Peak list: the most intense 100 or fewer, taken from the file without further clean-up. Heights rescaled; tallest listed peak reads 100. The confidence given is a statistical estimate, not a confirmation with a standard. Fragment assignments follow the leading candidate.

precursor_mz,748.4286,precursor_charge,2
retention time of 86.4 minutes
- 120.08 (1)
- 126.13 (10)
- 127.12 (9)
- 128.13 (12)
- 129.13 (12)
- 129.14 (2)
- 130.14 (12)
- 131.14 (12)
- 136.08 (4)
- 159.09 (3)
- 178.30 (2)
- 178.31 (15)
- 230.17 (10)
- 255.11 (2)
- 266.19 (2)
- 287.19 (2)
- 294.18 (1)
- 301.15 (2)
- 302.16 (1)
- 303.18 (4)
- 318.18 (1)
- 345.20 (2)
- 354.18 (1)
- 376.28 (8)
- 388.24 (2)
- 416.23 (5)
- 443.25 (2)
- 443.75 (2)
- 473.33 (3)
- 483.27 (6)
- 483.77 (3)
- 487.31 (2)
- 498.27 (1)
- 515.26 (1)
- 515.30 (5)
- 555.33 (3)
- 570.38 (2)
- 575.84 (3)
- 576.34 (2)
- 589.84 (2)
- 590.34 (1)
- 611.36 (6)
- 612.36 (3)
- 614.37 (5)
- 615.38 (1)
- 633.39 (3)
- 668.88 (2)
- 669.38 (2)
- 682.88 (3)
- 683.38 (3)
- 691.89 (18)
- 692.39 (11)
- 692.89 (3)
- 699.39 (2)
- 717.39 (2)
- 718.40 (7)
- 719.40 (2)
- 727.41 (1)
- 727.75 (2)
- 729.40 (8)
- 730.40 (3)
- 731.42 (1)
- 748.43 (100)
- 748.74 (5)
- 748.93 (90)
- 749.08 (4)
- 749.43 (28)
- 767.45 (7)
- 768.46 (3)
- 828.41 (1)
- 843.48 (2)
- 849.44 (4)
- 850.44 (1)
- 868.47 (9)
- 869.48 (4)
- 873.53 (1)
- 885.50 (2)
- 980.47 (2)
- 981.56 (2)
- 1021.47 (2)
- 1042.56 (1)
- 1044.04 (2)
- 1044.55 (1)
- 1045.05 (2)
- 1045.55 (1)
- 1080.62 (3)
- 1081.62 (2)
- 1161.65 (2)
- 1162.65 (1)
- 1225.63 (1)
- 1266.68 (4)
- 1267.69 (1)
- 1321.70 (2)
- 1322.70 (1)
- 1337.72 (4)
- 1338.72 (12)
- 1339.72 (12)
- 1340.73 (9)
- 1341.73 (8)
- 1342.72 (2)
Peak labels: 318.18 = y2, 611.36 = y5, 767.45 = y6, 981.56 = y8, 1080.62 = y9, 287.19 = b1, 416.23 = b2, 515.30 = b3, 614.37 = b4, 729.40 = b5, 885.50 = b6, 443.25 = b6²⁺, 589.84 = b9²⁺, 682.88 = b10²⁺, 868.47 = b6-NH3, 483.27 = b7-NH3²⁺, 1161.65 = b9-NH3, 388.24 = a2, 487.31 = a3, 748.43 = precursor²⁺, 294.18 = int PPV, 159.09 = imm(W), 230.17 = whole tag, 126.13 = reporter, 127.12 = reporter, 128.13 = reporter, 129.13 = reporter, 129.14 = reporter, 130.14 = reporter, 131.14 = reporter, 483.77 = b7-NH3²⁺+i, 590.34 = b9²⁺+i, 612.36 = y5+i, 615.38 = b4+i, 683.38 = b10²⁺+i, 730.40 = b5+i, 748.93 = precursor²⁺+i, 749.43 = precursor²⁺+2i, 768.46 = y6+i, 869.48 = b6-NH3+i, 1081.62 = y9+i, 1162.65 = b9-NH3+i
Putative peptide: (tmt)-GEVVDRPPVWL
Match confidence: near certain
Other candidates: none
Chemical formula: C67[13C]4H111N16[15N]O18
Precursor error: +1.9 ppm
Explained intensity: 66%
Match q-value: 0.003
Order taken from the database: P7-V9

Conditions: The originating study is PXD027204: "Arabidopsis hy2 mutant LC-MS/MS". The sample is from Arabidopsis thaliana. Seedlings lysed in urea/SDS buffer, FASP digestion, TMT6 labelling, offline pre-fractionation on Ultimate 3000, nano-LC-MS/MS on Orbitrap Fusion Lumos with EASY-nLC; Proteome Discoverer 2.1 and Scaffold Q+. Experimental condition: strain: Col-4; material: seedlings; genotype: wild type; medium: half-strength Murashige and Skoog, 1% sucrose, agar; fraction: 5. The protease used was trypsin. For these measurements the instrument was Orbitrap Fusion Lumos and fragmentation was done by HCD.